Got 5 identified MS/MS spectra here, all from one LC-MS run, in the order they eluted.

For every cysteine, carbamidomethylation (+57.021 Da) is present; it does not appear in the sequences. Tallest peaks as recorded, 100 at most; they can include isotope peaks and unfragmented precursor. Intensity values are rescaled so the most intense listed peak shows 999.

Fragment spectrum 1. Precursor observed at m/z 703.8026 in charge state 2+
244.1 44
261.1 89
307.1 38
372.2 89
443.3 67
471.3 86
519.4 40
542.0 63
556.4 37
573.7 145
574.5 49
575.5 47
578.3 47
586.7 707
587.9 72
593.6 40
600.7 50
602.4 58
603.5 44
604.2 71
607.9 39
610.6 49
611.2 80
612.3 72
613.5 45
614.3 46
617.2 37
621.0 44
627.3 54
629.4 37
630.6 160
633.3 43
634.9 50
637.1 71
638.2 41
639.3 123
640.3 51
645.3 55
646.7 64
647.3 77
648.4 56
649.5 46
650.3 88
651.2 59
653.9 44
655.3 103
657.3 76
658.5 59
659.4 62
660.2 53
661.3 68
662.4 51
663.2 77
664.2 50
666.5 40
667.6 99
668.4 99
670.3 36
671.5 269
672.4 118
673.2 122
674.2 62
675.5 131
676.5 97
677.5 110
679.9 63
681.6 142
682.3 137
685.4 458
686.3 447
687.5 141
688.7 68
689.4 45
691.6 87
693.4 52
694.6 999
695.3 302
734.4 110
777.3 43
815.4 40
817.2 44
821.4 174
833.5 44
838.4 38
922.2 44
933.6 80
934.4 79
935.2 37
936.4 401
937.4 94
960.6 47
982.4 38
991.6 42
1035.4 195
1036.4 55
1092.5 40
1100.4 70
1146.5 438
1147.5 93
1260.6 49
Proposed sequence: FSHVDSPNSECK (0.99)
Labelled peaks:
307.1 y2
372.2 b3
443.3 a4
471.3 b4
586.7 y10²⁺
630.6 y11²⁺ or b11²⁺
637.1 y5
655.3 b6-H2O
673.2 b6
674.2 b6 13C
694.6 precursor-H2O²⁺
734.4 y6
821.4 y7
936.4 y8
937.4 y8 13C
1035.4 y9
1036.4 y9 13C
1100.4 b10
1260.6 b11

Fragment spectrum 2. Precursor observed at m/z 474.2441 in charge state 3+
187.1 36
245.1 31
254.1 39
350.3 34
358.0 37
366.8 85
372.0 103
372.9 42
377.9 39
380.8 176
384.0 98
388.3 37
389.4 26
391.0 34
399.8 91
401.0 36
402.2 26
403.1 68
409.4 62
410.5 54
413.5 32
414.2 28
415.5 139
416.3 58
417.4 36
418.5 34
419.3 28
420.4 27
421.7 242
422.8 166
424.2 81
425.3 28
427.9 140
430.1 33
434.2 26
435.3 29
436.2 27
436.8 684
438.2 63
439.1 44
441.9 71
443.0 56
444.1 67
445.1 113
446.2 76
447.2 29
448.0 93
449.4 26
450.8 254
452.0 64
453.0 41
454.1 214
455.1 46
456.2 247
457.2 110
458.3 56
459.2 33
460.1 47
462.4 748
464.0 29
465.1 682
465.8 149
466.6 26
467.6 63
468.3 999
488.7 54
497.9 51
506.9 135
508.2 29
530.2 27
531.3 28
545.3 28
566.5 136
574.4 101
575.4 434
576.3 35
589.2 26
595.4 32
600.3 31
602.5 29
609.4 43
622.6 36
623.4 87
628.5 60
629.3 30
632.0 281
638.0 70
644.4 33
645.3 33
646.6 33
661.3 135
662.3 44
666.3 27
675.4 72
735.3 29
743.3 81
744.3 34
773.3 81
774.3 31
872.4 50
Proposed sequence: ASLHVDHSELQGK (0.99)
Labelled peaks:
380.8 b7²⁺
384.0 y10³⁺
399.8 y7²⁺
421.7 y11³⁺
424.2 b8²⁺
445.1 y4
450.8 y12³⁺
468.3 precursor-H2O³⁺
506.9 y9²⁺
508.2 b5
566.5 y10-H2O²⁺
574.4 y5
575.4 y10²⁺
623.4 b6
632.0 y11²⁺
661.3 y6
662.3 y6 13C

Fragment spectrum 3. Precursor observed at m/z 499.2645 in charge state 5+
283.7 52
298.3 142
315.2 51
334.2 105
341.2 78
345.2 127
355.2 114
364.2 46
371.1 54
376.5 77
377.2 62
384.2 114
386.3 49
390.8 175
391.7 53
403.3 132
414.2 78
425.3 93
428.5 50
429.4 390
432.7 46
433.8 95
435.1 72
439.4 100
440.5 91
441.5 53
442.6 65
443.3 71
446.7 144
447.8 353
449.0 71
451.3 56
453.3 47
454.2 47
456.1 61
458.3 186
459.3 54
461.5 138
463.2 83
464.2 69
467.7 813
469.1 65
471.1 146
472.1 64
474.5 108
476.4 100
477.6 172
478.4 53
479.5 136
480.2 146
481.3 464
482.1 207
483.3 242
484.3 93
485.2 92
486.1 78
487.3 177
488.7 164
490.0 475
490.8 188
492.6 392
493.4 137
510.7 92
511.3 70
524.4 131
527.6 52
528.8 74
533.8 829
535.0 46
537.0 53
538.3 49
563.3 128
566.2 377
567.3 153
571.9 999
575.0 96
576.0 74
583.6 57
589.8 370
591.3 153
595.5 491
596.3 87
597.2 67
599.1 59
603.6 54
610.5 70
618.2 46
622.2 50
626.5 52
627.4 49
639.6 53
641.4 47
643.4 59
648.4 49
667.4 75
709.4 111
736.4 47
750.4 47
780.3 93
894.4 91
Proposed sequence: LIHAGGCANVVDHQGASPLHLAVR (0.99)
Labelled peaks:
345.2 y3
364.2 b3
390.8 b8²⁺
429.4 y12³⁺
447.8 b9²⁺
458.3 y4
459.3 y4 13C
467.7 y13³⁺
474.5 b5-H2O
492.6 b5
533.8 y15³⁺
571.9 y16³⁺
575.0 y11²⁺
595.5 y5
709.4 b7
780.3 b8
894.4 b9

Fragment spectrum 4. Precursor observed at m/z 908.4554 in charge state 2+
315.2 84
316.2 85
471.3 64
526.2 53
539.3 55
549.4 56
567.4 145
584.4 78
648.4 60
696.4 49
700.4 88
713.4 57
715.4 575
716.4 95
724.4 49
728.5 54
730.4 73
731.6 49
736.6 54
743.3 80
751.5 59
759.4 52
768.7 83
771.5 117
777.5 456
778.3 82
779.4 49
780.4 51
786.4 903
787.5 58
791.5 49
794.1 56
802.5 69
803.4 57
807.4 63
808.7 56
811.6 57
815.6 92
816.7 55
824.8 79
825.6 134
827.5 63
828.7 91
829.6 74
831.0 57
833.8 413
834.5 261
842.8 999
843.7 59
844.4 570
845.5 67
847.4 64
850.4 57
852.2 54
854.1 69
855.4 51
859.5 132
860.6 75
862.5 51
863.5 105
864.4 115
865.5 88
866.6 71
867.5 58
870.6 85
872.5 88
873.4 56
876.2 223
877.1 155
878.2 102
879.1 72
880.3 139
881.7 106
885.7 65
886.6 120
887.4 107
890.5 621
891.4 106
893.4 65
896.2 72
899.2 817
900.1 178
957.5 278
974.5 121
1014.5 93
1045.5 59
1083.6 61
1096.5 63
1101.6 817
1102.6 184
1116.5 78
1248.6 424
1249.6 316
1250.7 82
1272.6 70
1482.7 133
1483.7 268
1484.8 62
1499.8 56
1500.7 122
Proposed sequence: GSQLSARAADGSPCNVLL (0.99)
Labelled peaks:
526.2 b6-H2O
700.4 b7
715.4 y6
716.4 y6 13C
771.5 b8
786.4 b16²⁺
802.5 y7
842.8 b17²⁺
859.5 y8
860.6 y8 13C
880.3 y17²⁺
899.2 precursor-H2O²⁺
957.5 b10
974.5 y9
1014.5 b11
1045.5 y10
1083.6 b12-H2O
1101.6 b12
1102.6 b12 13C
1116.5 y11
1272.6 y12

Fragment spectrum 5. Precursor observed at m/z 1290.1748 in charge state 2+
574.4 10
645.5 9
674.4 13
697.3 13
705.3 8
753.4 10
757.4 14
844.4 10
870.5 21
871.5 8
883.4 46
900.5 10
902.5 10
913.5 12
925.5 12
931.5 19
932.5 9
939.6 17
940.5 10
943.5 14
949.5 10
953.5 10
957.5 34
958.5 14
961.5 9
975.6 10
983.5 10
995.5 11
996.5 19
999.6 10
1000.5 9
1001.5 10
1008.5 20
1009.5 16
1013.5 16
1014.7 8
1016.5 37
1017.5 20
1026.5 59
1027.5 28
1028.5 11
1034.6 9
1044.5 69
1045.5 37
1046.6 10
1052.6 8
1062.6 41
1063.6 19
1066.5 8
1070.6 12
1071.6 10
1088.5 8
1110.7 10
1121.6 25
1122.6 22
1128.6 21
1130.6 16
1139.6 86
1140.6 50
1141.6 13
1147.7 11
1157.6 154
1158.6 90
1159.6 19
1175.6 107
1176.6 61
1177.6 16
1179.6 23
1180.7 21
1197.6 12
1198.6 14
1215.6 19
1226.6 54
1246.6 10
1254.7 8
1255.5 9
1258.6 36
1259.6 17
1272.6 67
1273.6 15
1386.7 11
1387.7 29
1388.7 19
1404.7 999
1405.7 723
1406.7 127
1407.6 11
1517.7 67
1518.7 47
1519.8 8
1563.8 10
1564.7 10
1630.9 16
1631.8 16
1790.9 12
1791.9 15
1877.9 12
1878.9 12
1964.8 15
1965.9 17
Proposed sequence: ISSLTLSSCLIPQYNQEASVLQK (0.90)
Labelled peaks:
1016.5 y9
1017.5 y9 13C
1044.5 b10-H2O
1062.6 b10
1063.6 b10 13C
1157.6 b11-H2O
1158.6 b11-H2O 13C
1175.6 b11
1176.6 b11 13C
1179.6 y10
1180.7 y10 13C
1272.6 b12
1273.6 b12 13C
1387.7 y12-NH3
1388.7 y12-NH3 13C
1404.7 y12
1405.7 y12 13C
1517.7 y13
1518.7 y13 13C

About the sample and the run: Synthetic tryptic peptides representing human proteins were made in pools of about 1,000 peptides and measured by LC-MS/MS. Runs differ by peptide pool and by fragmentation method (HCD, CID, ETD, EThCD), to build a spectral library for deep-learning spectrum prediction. Recorded for this sample: run type: standard; material: synthetic tryptic peptide pool. Which instrument and fragmentation? Orbitrap Fusion ETD and CID. The fragment scans are low resolution (about ±0.5 m/z). No biological sample was used; the peptides were synthesised.